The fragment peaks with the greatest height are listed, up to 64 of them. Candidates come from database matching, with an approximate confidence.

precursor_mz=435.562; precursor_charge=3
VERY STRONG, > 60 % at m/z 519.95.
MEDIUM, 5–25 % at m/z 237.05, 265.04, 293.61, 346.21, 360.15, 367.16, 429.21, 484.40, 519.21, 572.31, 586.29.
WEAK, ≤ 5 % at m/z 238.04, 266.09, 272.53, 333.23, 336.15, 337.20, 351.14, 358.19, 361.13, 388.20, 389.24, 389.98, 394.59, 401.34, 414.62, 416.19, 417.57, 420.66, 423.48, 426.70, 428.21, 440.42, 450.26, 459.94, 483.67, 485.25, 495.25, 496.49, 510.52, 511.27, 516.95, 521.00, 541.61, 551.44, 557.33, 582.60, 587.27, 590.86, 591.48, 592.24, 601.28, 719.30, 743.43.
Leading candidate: GKAESVFPMPGGK
How sure: firm
Formula: C58H93N15O17S
Monoisotopic mass: 1303.6595 Da
Cleavages seen: 3 of 12
Source protein: Peroxiredoxin (BAE27_10175, A0A1E7YLH9)
Peaks accounted for: y6 (586.29), y6 2+ (293.61), y7 2+ (367.16), b5 2+ (237.05), b6 (572.31), b7 (719.30), b7 2+ (360.15), y6 M+1 (587.27)

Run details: Sample origin: Acidithiobacillus caldus. The sample: strain: DSM 8584; genome: GCF_000175575.2; setting: axenic continuous culture, 38 °C; medium: Mackintosh basal salt medium with 5 mM potassium tetrathionate, pH 2.0. Digestion enzyme: trypsin. Fragmentation by CID; spectra measured on LTQ Orbitrap Elite. MS2 resolution: low (0.5 m/z tolerance).